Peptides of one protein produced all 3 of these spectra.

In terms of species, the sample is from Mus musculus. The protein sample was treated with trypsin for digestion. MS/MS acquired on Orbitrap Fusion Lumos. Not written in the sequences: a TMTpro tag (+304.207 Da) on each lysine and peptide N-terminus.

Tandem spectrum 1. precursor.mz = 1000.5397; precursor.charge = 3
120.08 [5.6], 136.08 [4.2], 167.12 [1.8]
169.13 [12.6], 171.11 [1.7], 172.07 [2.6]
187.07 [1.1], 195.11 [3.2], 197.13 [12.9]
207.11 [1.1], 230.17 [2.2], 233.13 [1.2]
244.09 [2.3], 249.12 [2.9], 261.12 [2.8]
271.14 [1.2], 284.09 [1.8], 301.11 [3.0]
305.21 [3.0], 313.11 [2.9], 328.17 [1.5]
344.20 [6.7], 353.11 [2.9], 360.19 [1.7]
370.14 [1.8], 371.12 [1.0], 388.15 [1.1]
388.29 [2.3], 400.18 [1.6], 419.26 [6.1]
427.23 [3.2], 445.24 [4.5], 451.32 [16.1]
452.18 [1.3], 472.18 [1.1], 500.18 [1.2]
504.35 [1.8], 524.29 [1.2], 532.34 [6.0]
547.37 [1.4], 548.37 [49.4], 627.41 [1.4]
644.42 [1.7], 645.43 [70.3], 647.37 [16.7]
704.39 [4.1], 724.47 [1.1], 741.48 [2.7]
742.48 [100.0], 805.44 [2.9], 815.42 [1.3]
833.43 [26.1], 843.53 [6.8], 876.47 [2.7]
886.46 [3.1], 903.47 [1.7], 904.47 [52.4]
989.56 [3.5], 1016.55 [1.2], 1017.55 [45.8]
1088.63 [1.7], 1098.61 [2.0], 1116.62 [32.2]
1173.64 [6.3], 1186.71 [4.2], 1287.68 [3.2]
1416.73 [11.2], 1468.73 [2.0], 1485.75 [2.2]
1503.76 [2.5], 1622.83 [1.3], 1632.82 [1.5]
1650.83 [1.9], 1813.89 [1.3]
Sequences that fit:
  NIDGEALVGNESFYPVFTPPPK (prob. 99%)
Fragment annotation: 451.32 -> y1, 548.37 -> y2, 645.43 -> y3, 742.48 -> y4, 843.53 -> y5, 1186.71 -> y8, 419.26 -> b1, 532.34 -> b2, 647.37 -> b3, 704.39 -> b4, 833.43 -> b5, 904.47 -> b6, 1017.55 -> b7, 1116.62 -> b8, 1173.64 -> b9, 1287.68 -> b10, 1416.73 -> b11, 1503.76 -> b12, 1650.83 -> b13, 1813.89 -> b14, 627.41 -> y3-H2O, 724.47 -> y4-H2O, 815.42 -> b5-H2O, 886.46 -> b6-H2O, 1098.61 -> b8-H2O, 1485.75 -> b12-H2O, 1632.82 -> b13-H2O, 504.35 -> a2, 805.44 -> a5, 876.47 -> a6, 989.56 -> a7, 1088.63 -> a8, 1622.83 -> a13, 167.12 -> int(PP-CO), 169.13 -> int(PV-CO), 172.07 -> int(GN), 187.07 -> int(GE), 195.11 -> int(PP), 197.13 -> int(PV), 233.13 -> int(YP-CO), 244.09 -> int(NE), 249.12 -> int(FT), 261.12 -> int(YP), 271.14 -> int(VGN), 301.11 -> int(GNE), 344.20 -> int(PVF), 360.19 -> int(YPV), 388.15 -> int(GNES), 400.18 -> int(VGNE), 445.24 -> int(PVFT), 120.08 -> immonium F, 136.08 -> immonium Y, 305.21 -> tag ion

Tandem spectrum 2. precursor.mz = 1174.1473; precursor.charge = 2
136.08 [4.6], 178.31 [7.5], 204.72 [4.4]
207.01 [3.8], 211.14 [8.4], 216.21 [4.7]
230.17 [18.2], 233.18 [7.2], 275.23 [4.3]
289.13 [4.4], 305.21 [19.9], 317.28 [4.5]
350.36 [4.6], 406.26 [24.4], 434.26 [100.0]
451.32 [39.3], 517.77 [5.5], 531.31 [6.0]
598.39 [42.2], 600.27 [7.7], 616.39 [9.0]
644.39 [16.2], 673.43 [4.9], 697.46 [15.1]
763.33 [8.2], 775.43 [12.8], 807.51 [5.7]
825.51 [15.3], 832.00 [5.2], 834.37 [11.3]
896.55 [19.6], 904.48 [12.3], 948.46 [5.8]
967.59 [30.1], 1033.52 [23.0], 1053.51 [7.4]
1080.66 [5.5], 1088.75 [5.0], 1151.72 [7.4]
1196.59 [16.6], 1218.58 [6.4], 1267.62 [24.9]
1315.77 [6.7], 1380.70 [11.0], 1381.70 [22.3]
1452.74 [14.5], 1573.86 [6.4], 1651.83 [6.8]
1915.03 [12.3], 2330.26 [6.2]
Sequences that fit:
  EPLMEEYAIAAQVFK (prob. 99%)
Fragment annotation: 451.32 -> y1, 598.39 -> y2, 697.46 -> y3, 825.51 -> y4, 896.55 -> y5, 967.59 -> y6, 1080.66 -> y7, 1151.72 -> y8, 434.26 -> b1, 531.31 -> b2, 644.39 -> b3, 775.43 -> b4, 904.48 -> b5, 1033.52 -> b6, 1196.59 -> b7, 1267.62 -> b8, 1380.70 -> b9, 807.51 -> y4-H2O, 406.26 -> a1, 616.39 -> a3, 211.14 -> int(PL), 600.27 -> int(PLMEE), 763.33 -> int(PLMEEY), 136.08 -> immonium Y, 305.21 -> tag ion

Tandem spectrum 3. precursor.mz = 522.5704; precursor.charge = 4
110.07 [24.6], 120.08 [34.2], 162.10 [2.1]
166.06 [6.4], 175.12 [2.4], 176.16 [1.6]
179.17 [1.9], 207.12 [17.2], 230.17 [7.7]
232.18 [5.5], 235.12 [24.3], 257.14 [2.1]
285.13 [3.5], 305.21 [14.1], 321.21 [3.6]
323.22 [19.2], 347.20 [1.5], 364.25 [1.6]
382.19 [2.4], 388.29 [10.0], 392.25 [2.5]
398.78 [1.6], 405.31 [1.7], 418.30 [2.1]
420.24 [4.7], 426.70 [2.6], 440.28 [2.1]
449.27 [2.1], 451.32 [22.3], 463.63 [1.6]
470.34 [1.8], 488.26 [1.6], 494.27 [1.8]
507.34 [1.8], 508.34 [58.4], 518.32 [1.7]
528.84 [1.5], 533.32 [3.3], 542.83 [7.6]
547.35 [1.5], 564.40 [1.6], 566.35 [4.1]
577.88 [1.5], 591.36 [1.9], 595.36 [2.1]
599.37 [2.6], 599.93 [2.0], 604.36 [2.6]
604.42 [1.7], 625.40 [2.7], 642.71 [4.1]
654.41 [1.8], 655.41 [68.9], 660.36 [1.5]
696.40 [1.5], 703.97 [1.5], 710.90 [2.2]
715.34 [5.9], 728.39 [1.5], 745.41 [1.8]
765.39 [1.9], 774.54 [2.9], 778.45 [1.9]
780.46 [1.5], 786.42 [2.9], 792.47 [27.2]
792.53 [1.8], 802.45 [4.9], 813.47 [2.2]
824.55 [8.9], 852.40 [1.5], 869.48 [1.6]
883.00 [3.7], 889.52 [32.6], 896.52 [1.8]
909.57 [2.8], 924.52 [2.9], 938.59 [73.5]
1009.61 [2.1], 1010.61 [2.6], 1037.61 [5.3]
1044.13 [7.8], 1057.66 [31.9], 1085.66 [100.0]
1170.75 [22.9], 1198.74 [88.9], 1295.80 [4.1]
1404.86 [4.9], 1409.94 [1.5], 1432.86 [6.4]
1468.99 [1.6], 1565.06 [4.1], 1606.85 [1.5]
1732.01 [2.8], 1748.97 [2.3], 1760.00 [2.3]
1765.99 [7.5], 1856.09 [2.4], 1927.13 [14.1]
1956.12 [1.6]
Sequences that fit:
  SKNFLPHFGK (prob. 99%)
Fragment annotation: 451.32 -> y1, 508.34 -> y2, 655.41 -> y3, 792.47 -> y4, 889.52 -> y5, 392.25 -> b1, 824.55 -> b2, 938.59 -> b3, 1085.66 -> b4, 1198.74 -> b5, 1295.80 -> b6, 1432.86 -> b7, 591.36 -> b5-NH3 2+, 364.25 -> a1, 1057.66 -> a4, 1170.75 -> a5, 1404.86 -> a7, 518.32 -> parent-NH3 4+, 1044.13 -> parent 2+, 207.12 -> int(PH-CO), 235.12 -> int(PH), 257.14 -> int(HF-CO), 285.13 -> int(HF), 382.19 -> int(PHF), 547.35 -> int(KN), 110.07 -> immonium H, 120.08 -> immonium F, 305.21 -> tag ion

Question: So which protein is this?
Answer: AMP deaminase 1 (Ampd1, Q3V1D3).

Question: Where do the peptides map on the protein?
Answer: NIDGEALVGNESFYPVFTPPPK (166-187), SKNFLPHFGK (466-475), EPLMEEYAIAAQVFK (657-671).

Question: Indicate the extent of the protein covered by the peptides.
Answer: Covered: 47 of 745 residues = 6%.